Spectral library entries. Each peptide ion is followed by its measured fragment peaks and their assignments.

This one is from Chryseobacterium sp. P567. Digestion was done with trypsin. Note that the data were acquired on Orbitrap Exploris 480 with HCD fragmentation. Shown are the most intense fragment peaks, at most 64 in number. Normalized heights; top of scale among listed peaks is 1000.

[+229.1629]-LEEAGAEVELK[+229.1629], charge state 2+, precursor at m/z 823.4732
- x=110.071 relInt=46
- x=120.081 relInt=81
- x=136.075 relInt=110
- x=173.150 relInt=43
- x=175.156 relInt=58
- x=176.159 relInt=60
- x=188.159 relInt=56
- x=199.108 relInt=54
- x=200.055 relInt=157
- x=202.078 relInt=265
- x=218.066 relInt=166
- x=227.102 relInt=158
- x=230.170 relInt=1000 id=cleaved tag
- x=315.259 relInt=145 id=a1
- x=326.170 relInt=53
- x=343.254 relInt=252 id=b1
- x=365.239 relInt=66
- x=376.275 relInt=491 id=y1
- x=393.233 relInt=128
- x=428.306 relInt=58
- x=444.301 relInt=60 id=a2
- x=447.312 relInt=99
- x=472.297 relInt=256 id=b2
- x=489.360 relInt=290 id=y2
- x=527.376 relInt=51
- x=530.349 relInt=149
- x=548.359 relInt=56
- x=573.344 relInt=78 id=a3
- x=601.339 relInt=285 id=b3
- x=608.325 relInt=53
- x=618.401 relInt=183 id=y3
- x=635.390 relInt=45
- x=644.379 relInt=47 id=a4
- x=672.375 relInt=173 id=b4
- x=691.395 relInt=43
- x=691.898 relInt=50
- x=717.469 relInt=137 id=y4
- x=729.394 relInt=108 id=b5
- x=746.384 relInt=43
- x=750.421 relInt=76
- x=772.434 relInt=56 id=a6
- x=800.431 relInt=140 id=b6
- x=814.467 relInt=186 id=prec-H2O^2+
- x=840.461 relInt=46
- x=840.956 relInt=69
- x=846.514 relInt=98 id=y5
- x=849.468 relInt=43
- x=864.446 relInt=45
- x=901.484 relInt=55 id=a7
- x=917.550 relInt=74 id=y6
- x=929.476 relInt=296 id=b7
- x=974.571 relInt=189 id=y7
- x=1028.544 relInt=162 id=b8
- x=1045.606 relInt=217 id=y8
- x=1120.583 relInt=69
- x=1157.587 relInt=293 id=b9
- x=1174.648 relInt=160 id=y9
- x=1253.666 relInt=83
- x=1270.673 relInt=123 id=b10
- x=1303.695 relInt=185 id=y10
- x=1416.774 relInt=122
- x=1470.800 relInt=86
- x=1487.817 relInt=210
- x=1488.814 relInt=720
Posterior probability: 0.99

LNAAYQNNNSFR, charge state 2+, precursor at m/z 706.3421
- x=115.086 relInt=35 id=int(AA-CO)
- x=115.831 relInt=48
- x=123.724 relInt=26
- x=136.076 relInt=417 id=imm. Y
- x=141.066 relInt=27
- x=141.102 relInt=36
- x=143.082 relInt=23 id=int(AA)
- x=158.092 relInt=140 id=y1-NH3
- x=175.119 relInt=185 id=y1
- x=181.097 relInt=59
- x=183.113 relInt=200
- x=186.087 relInt=205 id=int(NA)
- x=194.081 relInt=23
- x=200.139 relInt=107 id=a2
- x=202.078 relInt=169
- x=207.113 relInt=66 id=int(AY-CO)
- x=211.108 relInt=196 id=b2-NH3
- x=212.102 relInt=33
- x=228.134 relInt=983 id=b2
- x=229.093 relInt=36 id=int(NN)
- x=235.108 relInt=37 id=int(AY)
- x=240.098 relInt=31
- x=254.150 relInt=152
- x=257.124 relInt=151 id=int(NAA)
- x=281.160 relInt=40 id=b3-H2O
- x=282.145 relInt=83 id=b3-NH3
- x=285.119 relInt=36
- x=292.129 relInt=87 id=int(YQ)
- x=299.171 relInt=648 id=b3
- x=305.161 relInt=34 id=y2-NH3
- x=322.187 relInt=87 id=y2
- x=325.187 relInt=232
- x=342.214 relInt=30 id=a4
- x=353.182 relInt=66 id=b4-NH3
- x=370.209 relInt=72 id=b4
- x=392.193 relInt=23 id=y3-NH3
- x=409.219 relInt=107 id=y3
- x=417.214 relInt=30
- x=420.189 relInt=23 id=int(NAAY)
- x=431.202 relInt=35 id=y7-H2O^2+
- x=506.235 relInt=46 id=y4-NH3
- x=523.262 relInt=102 id=y4
- x=620.277 relInt=60 id=y5-NH3
- x=637.305 relInt=157 id=y5
- x=717.295 relInt=33
- x=734.321 relInt=104 id=y6-NH3
- x=751.347 relInt=514 id=y6
- x=845.354 relInt=32
- x=861.396 relInt=69 id=y7-H2O
- x=862.379 relInt=232 id=y7-NH3
- x=879.405 relInt=721 id=y7
- x=890.371 relInt=30
- x=1007.435 relInt=37
- x=1008.415 relInt=28
- x=1024.469 relInt=24
- x=1025.443 relInt=129 id=y8-NH3
- x=1042.469 relInt=1000 id=y8
- x=1096.482 relInt=67 id=y9-NH3
- x=1113.506 relInt=538 id=y9
- x=1167.520 relInt=48 id=y10-NH3
- x=1184.543 relInt=431 id=y10
- x=1281.561 relInt=35 id=y11-NH3
- x=1298.586 relInt=73 id=y11
- x=1309.557 relInt=105
Posterior probability: 0.99

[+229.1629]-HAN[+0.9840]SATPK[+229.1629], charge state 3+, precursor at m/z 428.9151
- x=110.060 relInt=19
- x=145.097 relInt=22 id=int(AT-CO)
- x=157.061 relInt=28
- x=159.076 relInt=21 id=int(SA)
- x=170.121 relInt=39
- x=173.092 relInt=20 id=int(AT)
- x=173.149 relInt=27
- x=175.071 relInt=24
- x=184.118 relInt=59 id=b1^2+
- x=202.078 relInt=118
- x=205.639 relInt=19
- x=211.071 relInt=16
- x=219.637 relInt=46 id=b2^2+
- x=228.150 relInt=28
- x=230.170 relInt=211 id=cleaved tag
- x=237.168 relInt=415 id=y2^2+
- x=241.158 relInt=22
- x=254.148 relInt=111
- x=257.076 relInt=14
- x=277.150 relInt=257 id=b3^2+
- x=279.682 relInt=18
- x=287.692 relInt=14 id=y3^2+
- x=297.664 relInt=49
- x=302.656 relInt=53
- x=306.669 relInt=47
- x=311.661 relInt=233 id=b4-H2O^2+
- x=314.206 relInt=14 id=y4-H2O^2+
- x=315.674 relInt=107
- x=320.666 relInt=267 id=b4^2+
- x=324.177 relInt=29
- x=333.182 relInt=70
- x=339.234 relInt=42 id=a1
- x=342.187 relInt=15
- x=347.180 relInt=151 id=b5-H2O^2+
- x=356.185 relInt=108 id=b5^2+
- x=367.229 relInt=282 id=b1
- x=372.216 relInt=14
- x=376.276 relInt=377 id=y1
- x=383.706 relInt=16
- x=397.703 relInt=28 id=b6-H2O^2+
- x=406.728 relInt=17
- x=410.271 relInt=22 id=a2
- x=415.240 relInt=61
- x=438.266 relInt=168 id=b2
- x=455.291 relInt=58
- x=456.275 relInt=57
- x=472.325 relInt=26
- x=473.328 relInt=1000 id=y2
- x=507.288 relInt=30
- x=553.293 relInt=190 id=b3
- x=574.376 relInt=63 id=y3
- x=612.331 relInt=23 id=a4
- x=613.315 relInt=22
- x=622.315 relInt=63 id=b4-H2O
- x=627.403 relInt=16 id=y4-H2O
- x=640.325 relInt=182 id=b4
- x=645.413 relInt=31 id=y4
- x=665.356 relInt=21
- x=683.367 relInt=58 id=a5
- x=693.353 relInt=35 id=b5-H2O
- x=711.362 relInt=119 id=b5
- x=732.444 relInt=26 id=y5
- x=794.399 relInt=19 id=b6-H2O
- x=812.409 relInt=17 id=b6
Posterior probability: 0.99

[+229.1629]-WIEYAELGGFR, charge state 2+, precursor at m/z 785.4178
- x=110.071 relInt=149
- x=120.081 relInt=243 id=imm. F
- x=136.076 relInt=272 id=imm. Y
- x=158.093 relInt=75 id=y1-NH3
- x=159.092 relInt=51 id=imm. W
- x=169.134 relInt=70
- x=173.150 relInt=67
- x=175.119 relInt=508 id=y1
- x=175.157 relInt=58
- x=188.160 relInt=52
- x=197.129 relInt=66
- x=202.078 relInt=889
- x=202.090 relInt=50
- x=230.078 relInt=46
- x=230.170 relInt=1000 id=cleaved tag
- x=235.119 relInt=52
- x=248.180 relInt=47
- x=256.129 relInt=44
- x=273.119 relInt=63
- x=315.260 relInt=270
- x=343.255 relInt=407
- x=369.214 relInt=54
- x=376.275 relInt=211
- x=388.256 relInt=51 id=a1
- x=416.250 relInt=196 id=b1
- x=432.230 relInt=60
- x=433.298 relInt=66
- x=456.338 relInt=139
- x=473.329 relInt=50
- x=506.318 relInt=96
- x=529.334 relInt=75 id=b2
- x=549.315 relInt=116 id=y5
- x=585.382 relInt=292
- x=619.402 relInt=87
- x=658.373 relInt=110 id=b3
- x=674.355 relInt=53
- x=675.357 relInt=65
- x=698.467 relInt=205
- x=763.463 relInt=132
- x=771.435 relInt=173
- x=776.473 relInt=65
- x=799.510 relInt=238
- x=803.396 relInt=128
- x=821.440 relInt=100 id=b4
- x=828.455 relInt=55
- x=872.482 relInt=92
- x=892.477 relInt=66 id=b5
- x=912.457 relInt=89 id=y8
- x=916.482 relInt=57
- x=985.569 relInt=164
- x=1021.518 relInt=135 id=b6
- x=1041.502 relInt=79 id=y9
- x=1054.636 relInt=125
- x=1114.603 relInt=154
- x=1154.584 relInt=98 id=y10
- x=1167.719 relInt=69
- x=1227.693 relInt=424
- x=1340.639 relInt=51
- x=1395.815 relInt=108
- x=1411.827 relInt=114
- x=1412.822 relInt=359
- x=1413.660 relInt=45
- x=1414.706 relInt=109
- x=1415.714 relInt=236
Posterior probability: 0.99

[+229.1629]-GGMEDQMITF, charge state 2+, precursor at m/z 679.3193
- x=110.071 relInt=92
- x=120.081 relInt=127 id=imm. F
- x=133.061 relInt=52
- x=136.076 relInt=50
- x=141.102 relInt=36
- x=159.091 relInt=27
- x=166.086 relInt=216 id=y1
- x=169.097 relInt=44
- x=173.129 relInt=37
- x=187.144 relInt=41 id=int(IT-CO)
- x=198.087 relInt=35
- x=202.078 relInt=134
- x=212.139 relInt=27
- x=215.139 relInt=99 id=int(IT)
- x=221.128 relInt=39
- x=227.066 relInt=36 id=int(ED-H2O)
- x=230.170 relInt=239 id=cleaved tag
- x=240.134 relInt=29
- x=244.093 relInt=70 id=int(DQ)
- x=245.076 relInt=36 id=int(ED)
- x=249.123 relInt=46 id=y2-H2O
- x=255.098 relInt=26
- x=267.134 relInt=248 id=y2
- x=270.145 relInt=38
- x=273.108 relInt=25
- x=274.130 relInt=34
- x=302.652 relInt=52
- x=329.238 relInt=27
- x=344.214 relInt=34 id=b2
- x=360.165 relInt=60
- x=376.276 relInt=124
- x=433.298 relInt=29
- x=442.322 relInt=29
- x=472.296 relInt=44
- x=472.340 relInt=33
- x=473.331 relInt=69
- x=475.254 relInt=198 id=b3
- x=570.382 relInt=33
- x=572.396 relInt=30
- x=572.900 relInt=41
- x=586.413 relInt=130
- x=587.324 relInt=44
- x=604.296 relInt=270 id=b4
- x=608.418 relInt=39
- x=643.437 relInt=30
- x=643.935 relInt=39
- x=651.439 relInt=75
- x=691.960 relInt=160
- x=692.462 relInt=210
- x=702.350 relInt=239
- x=719.323 relInt=532 id=b5
- x=736.349 relInt=100
- x=797.510 relInt=43
- x=815.434 relInt=90
- x=819.385 relInt=140 id=a6
- x=847.380 relInt=1000 id=b6
- x=943.492 relInt=47
- x=950.426 relInt=188 id=a7
- x=978.421 relInt=490 id=b7
- x=1012.519 relInt=38
- x=1063.508 relInt=28 id=a8
- x=1091.507 relInt=41 id=b8
- x=1227.785 relInt=25
- x=1228.797 relInt=38
Posterior probability: 0.99